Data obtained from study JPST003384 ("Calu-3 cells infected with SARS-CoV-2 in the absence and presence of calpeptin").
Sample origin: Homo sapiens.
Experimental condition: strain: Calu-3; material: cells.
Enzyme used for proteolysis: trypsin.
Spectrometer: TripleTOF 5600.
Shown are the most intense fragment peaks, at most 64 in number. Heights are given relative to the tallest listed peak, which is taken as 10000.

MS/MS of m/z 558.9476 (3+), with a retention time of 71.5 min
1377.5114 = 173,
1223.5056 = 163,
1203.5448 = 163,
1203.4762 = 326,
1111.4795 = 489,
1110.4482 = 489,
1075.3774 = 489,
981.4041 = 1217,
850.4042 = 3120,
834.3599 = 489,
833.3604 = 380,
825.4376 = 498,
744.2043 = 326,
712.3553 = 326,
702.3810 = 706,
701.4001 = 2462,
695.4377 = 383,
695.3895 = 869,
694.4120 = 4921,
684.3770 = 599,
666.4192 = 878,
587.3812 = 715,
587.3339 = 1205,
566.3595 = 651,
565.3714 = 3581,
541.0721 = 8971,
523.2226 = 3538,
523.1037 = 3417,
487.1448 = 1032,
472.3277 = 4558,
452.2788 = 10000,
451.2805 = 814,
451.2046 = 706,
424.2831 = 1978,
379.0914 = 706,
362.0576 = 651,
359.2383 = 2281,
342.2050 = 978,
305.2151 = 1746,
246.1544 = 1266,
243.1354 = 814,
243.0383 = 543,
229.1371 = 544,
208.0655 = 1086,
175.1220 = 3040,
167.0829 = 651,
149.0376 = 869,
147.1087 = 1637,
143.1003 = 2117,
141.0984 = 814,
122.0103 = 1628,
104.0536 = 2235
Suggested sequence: [iTRAQ8plex]-FLEMC[Methylthio]NDLLAR
Estimated probability: 99%
PTMs: an iTRAQ 8-plex tag on the N-terminus and methylthio (MMTS) blocking on C5 | Chemical formula: C65[13C]7H119N18[15N]O20S3 | Error: -2.2 ppm
Fragment matches: {"175.1220": "y1", "246.1544": "y2", "359.2383": "y3", "472.3277": "y4", "701.4001": "y6", "850.4042": "y7", "452.2788": "b1", "565.3714": "b2", "694.4120": "b3", "825.4376": "b4", "1203.5448": "b7", "684.3770": "y6-NH3", "833.3604": "y7-NH3", "424.2831": "a1", "666.4192": "a3", "243.1354": "internal LE", "342.2050": "internal DLL", "104.0536": "M immonium", "305.2151": "tag ion"}